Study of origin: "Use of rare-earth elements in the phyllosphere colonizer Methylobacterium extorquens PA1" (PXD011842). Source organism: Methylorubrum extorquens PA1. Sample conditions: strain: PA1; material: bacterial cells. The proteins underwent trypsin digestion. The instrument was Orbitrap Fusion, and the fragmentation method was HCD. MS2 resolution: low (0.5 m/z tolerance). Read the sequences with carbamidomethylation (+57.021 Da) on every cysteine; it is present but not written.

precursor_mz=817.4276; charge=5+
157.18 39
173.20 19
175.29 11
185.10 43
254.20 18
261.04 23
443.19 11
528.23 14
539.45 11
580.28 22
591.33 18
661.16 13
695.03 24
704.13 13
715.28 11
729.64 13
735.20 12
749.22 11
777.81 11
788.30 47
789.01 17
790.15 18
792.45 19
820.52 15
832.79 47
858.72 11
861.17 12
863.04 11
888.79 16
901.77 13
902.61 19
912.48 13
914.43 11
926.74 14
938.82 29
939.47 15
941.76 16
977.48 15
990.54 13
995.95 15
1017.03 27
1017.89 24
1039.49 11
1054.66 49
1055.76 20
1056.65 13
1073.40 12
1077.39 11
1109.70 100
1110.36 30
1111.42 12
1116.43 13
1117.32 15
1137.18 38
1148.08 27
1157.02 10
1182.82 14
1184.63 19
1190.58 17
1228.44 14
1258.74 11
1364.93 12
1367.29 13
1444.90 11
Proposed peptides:
* LASLMELPVFHIFTHDSIGVGEDGPTHQPVEQILSLR (confidence 90%)
PTMs: none
Formula: C184H288N48O55S
Mass error: +2.0 ppm
Bond coverage: 11 of 36
Protein: Transketolase (Mchl_4964, B7KTA9)
Location: 469-505
Organism: Methylorubrum extorquens
Observed mass: 4082.102 Da
Order not fixed by the main ion series: L1-A2, S3-L7, P8-D16, I18-D23, G24-P25, T26-H27, P29-V30, Q32-L36
Ions assigned: y1 +R (175.29), y6 (729.64), y7 +E (858.72), y9 +PV (1054.66), y10 +Q (1182.82), y14++ (788.30), y20++ (1073.40), y30+++ (1109.70), b2 +LA (185.10), b16++ (926.74), b25+++ (888.79), y8-H2O (939.47), b3-H2O (254.20), a2 or y1-H2O (157.18), y9 M+1 (1055.76)